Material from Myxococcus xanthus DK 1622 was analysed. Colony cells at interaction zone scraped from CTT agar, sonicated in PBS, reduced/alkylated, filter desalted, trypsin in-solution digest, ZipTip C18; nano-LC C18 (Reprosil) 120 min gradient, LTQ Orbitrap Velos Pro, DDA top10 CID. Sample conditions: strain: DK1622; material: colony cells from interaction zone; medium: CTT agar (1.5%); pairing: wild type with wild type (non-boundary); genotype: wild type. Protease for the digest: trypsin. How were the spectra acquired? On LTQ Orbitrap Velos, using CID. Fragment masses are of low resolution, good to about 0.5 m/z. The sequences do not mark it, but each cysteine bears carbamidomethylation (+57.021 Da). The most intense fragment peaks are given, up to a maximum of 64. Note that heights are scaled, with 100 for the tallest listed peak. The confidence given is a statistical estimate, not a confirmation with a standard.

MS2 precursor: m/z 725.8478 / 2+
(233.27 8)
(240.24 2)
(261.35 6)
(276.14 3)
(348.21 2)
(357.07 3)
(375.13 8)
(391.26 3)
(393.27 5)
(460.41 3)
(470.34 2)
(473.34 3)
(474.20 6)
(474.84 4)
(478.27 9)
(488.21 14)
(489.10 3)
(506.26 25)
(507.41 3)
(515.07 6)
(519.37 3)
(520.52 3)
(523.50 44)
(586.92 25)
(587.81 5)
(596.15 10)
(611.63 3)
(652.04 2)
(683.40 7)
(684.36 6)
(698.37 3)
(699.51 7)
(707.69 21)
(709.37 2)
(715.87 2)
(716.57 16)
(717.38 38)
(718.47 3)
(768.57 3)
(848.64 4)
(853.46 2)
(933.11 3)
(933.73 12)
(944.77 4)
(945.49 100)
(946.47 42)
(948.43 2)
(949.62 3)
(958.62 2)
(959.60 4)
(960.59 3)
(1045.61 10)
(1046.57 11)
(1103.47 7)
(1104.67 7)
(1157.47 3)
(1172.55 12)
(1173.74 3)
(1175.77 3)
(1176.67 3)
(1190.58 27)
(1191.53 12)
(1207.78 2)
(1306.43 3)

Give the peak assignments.
945.49 [y(8)], 523.50 [y(9)^2+], 946.47 [y(8) 13C], 717.38 [y(6)], 1190.58 [y(11)], 506.26 [b(5)], 586.92 [y(11)-18^2+], 488.21 [b(5)-18], 1191.53 [y(11) 13C], 1172.55 [y(11)-18], 1046.57 [y(9)], 596.15 [y(11)^2+], 478.27 [a(5)], 233.27 [a(2)], 1103.47 [y(10)], 261.35 [b(2)], 519.37 [y(4)], 718.47 [y(6) 13C], 507.41 [b(5) 13C], 276.14 [y(2)], 489.10 [b(5)-18 13C], 1173.74 [y(11)-18 13C], 391.26 [y(3)], 473.34 [y(8)^2+], 1157.47 [b(11)-18], 348.21 [b(3)]

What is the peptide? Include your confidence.
1. FISGTPMPTQDEK [0.99]